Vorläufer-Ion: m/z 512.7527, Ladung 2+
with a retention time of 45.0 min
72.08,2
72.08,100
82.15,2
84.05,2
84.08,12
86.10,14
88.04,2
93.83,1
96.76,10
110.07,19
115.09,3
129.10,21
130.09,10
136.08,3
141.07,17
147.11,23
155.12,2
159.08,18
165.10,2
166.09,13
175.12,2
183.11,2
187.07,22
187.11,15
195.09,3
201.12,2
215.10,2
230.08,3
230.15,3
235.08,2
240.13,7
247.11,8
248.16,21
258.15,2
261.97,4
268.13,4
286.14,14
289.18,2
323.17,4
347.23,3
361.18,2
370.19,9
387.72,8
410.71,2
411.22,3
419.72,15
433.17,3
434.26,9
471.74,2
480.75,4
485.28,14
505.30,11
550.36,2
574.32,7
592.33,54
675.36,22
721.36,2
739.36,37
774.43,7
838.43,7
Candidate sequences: {"ADVM[+15.9949]SASVTK": "near certain"}
Modifications: oxidation on M4 | Calculated mass: 1023.4907 Da | Error: +0.2 ppm | Bonds covered: 8 of 9 | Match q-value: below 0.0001 | Protein: Uncharacterized protein (TRIADDRAFT_63461, B3RIV0)
Identified fragments: 72.08 -> Imm-V | 84.08 -> Imm-K-NH3 | 88.04 -> Imm-D | 129.10 -> y1-H2O | 130.09 -> y1-NH3 | 147.11 -> y1 | 159.08 -> a2 | 183.11 -> VT-H2O internal | 187.07 -> b2 | 187.11 -> SV internal | 201.12 -> VT internal | 215.10 -> DV internal | 230.15 -> y2-H2O | 235.08 -> M[+15.9949]S internal | 247.11 -> VM[+15.9949] internal | 248.16 -> y2 | 258.15 -> a3 | 268.13 -> b3-H2O | 286.14 -> b3 | 347.23 -> y3 | 361.18 -> y7-H2O 2+ | 370.19 -> y7 2+ | 387.72 -> y8-CH4SO 2+ | 410.71 -> y8-H2O 2+ | 419.72 -> y8 2+ | 433.17 -> b4 | 434.26 -> y4 | 480.75 -> precursor-CH4SO 2+ | 505.30 -> y5 | 574.32 -> y6-H2O | 592.33 -> y6 | 675.36 -> y7-CH4SO | 721.36 -> y7-H2O | 739.36 -> y7 | 838.43 -> y8

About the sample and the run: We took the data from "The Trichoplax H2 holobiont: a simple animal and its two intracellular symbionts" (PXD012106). The sample was taken from Trichoplax sp. H2. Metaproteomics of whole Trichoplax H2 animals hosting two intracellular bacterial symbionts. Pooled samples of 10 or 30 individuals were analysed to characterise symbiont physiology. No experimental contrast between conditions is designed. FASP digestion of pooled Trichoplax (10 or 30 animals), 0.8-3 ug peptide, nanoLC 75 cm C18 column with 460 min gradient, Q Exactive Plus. Experimental condition: material: whole animals. Protein cleavage by trypsin. The peptide ions were fragmented by HCD.